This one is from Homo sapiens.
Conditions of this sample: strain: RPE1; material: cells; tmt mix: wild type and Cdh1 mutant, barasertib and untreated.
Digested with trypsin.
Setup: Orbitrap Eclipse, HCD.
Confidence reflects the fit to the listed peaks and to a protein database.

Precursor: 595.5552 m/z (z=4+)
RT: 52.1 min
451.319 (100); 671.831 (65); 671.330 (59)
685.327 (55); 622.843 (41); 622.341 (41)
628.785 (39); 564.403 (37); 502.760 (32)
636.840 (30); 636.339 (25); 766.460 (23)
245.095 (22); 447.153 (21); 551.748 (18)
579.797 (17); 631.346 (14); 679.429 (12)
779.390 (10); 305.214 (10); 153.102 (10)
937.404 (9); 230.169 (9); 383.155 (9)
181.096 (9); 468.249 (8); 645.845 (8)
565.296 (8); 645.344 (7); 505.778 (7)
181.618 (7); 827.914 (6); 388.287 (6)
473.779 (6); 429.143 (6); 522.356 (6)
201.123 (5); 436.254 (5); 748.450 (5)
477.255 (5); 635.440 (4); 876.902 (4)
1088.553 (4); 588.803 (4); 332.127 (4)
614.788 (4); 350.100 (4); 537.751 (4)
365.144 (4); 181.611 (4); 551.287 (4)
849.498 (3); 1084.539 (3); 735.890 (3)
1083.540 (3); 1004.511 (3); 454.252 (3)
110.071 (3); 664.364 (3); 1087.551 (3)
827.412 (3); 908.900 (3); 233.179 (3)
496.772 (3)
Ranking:
#1 [+304.2071]-MEVDRS[+79.9663]PGLPM[+15.9949]SDLK[+304.2071]	99%
PTMs: a TMTpro tag on the N-terminus, phosphorylation on S6, oxidation on M11 and a TMTpro tag on K15 | Chemical formula: C86[13C]14H170N21[15N]4O34PS2 | Monoisotopic mass: 2378.1872 Da | Precursor mass error: +1.9 ppm | Explained intensity: 57% | Backbone bonds with an ion: 12 of 14 | Residues the ladder does not order: P7-G8, P10-M11
Peak identities:
451.319 (100) = y1; 671.831 (65) = unknown; 671.330 (59) = unknown
685.327 (55) = b9 2+; 622.843 (41) = unknown; 622.341 (41) = unknown
628.785 (39) = b8 2+; 564.403 (37) = y2; 502.760 (32) = b6-H3PO4 2+
636.840 (30) = b9-H3PO4 2+ isotope; 636.339 (25) = b9-H3PO4 2+; 766.460 (23) = y4
245.095 (22) = internal PM[+15.9949]; 447.153 (21) = internal PM[+15.9949]SD; 551.748 (18) = b6 2+
579.797 (17) = b8-H3PO4 2+; 631.346 (14) = unknown; 679.429 (12) = y3
779.390 (10) = b4; 305.214 (10) = cleaved tag; 153.102 (10) = unknown
937.404 (9) = unknown; 230.169 (9) = unknown; 383.155 (9) = unknown
181.096 (9) = unknown; 468.249 (8) = b5 2+; 645.845 (8) = unknown
565.296 (8) = b2; 645.344 (7) = unknown; 505.778 (7) = y6 2+
181.618 (7) = unknown; 827.914 (6) = unknown; 388.287 (6) = unknown
473.779 (6) = y6-CH4SO 2+; 429.143 (6) = unknown; 522.356 (6) = unknown
201.123 (5) = unknown; 436.254 (5) = b1; 748.450 (5) = y4-H2O
477.255 (5) = unknown; 635.440 (4) = unknown; 876.902 (4) = unknown
1088.553 (4) = unknown; 588.803 (4) = unknown; 332.127 (4) = internal PM[+15.9949]S
614.788 (4) = unknown; 350.100 (4) = internal M[+15.9949]SD; 537.751 (4) = unknown
365.144 (4) = unknown; 181.611 (4) = unknown; 551.287 (4) = b7-H3PO4 2+
849.498 (3) = y5-CH4SO; 1084.539 (3) = unknown; 735.890 (3) = unknown
1083.540 (3) = unknown; 1004.511 (3) = b6-H3PO4; 454.252 (3) = unknown
110.071 (3) = unknown; 664.364 (3) = b3; 1087.551 (3) = unknown
827.412 (3) = unknown; 908.900 (3) = unknown; 233.179 (3) = unknown
496.772 (3) = y6-H2O 2+